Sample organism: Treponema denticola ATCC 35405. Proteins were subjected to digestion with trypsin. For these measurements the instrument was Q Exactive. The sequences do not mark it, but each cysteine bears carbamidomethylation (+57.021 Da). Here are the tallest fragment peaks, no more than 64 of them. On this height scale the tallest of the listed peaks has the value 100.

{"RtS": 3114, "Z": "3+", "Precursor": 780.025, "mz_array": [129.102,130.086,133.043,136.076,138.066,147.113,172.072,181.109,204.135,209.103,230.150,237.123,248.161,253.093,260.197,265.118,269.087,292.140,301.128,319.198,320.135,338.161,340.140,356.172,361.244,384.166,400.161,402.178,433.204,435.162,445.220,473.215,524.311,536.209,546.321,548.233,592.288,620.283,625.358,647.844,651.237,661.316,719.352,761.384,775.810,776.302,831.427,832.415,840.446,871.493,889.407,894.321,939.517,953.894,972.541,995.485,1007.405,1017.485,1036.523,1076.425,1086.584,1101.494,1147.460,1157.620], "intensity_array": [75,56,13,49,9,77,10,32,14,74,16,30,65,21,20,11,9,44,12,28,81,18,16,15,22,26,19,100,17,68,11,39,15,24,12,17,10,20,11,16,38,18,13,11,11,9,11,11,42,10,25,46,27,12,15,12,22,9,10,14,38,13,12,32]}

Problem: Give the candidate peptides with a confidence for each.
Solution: [-17.0265]-QAHDTDENLSAHTM[+15.9949]LENLATK [very high, 99%]

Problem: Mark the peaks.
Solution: y1-H2O = 129.102; y1-NH3 = 130.086; y1 = 147.113; y2-H2O = 230.150; y2 = 248.161; a3 = 292.140; y3 = 319.198; b3 = 320.135; b4 = 435.162; b5 = 536.209; y5 = 546.321; b6 = 651.237; b14^2+ = 775.810; y8-CH4SO = 871.493; b8 = 894.321; b17^2+ = 953.894; y9-CH4SO = 972.541; b9 = 1007.405; y9 = 1036.523; b10-H2O = 1076.425; b11-H2O = 1147.460
Likely co-fragmented peptide: TYHAFVGGTTYTLK (2+), giving y2 = 260.197; b2 = 265.118; y3 = 361.244; b3 = 402.178; b4 = 473.215; y4 = 524.311; b5 = 620.283; y5 = 625.358; b6 = 719.352; y8 = 840.446; y9 = 939.517; y10 = 1086.584; y11 = 1157.620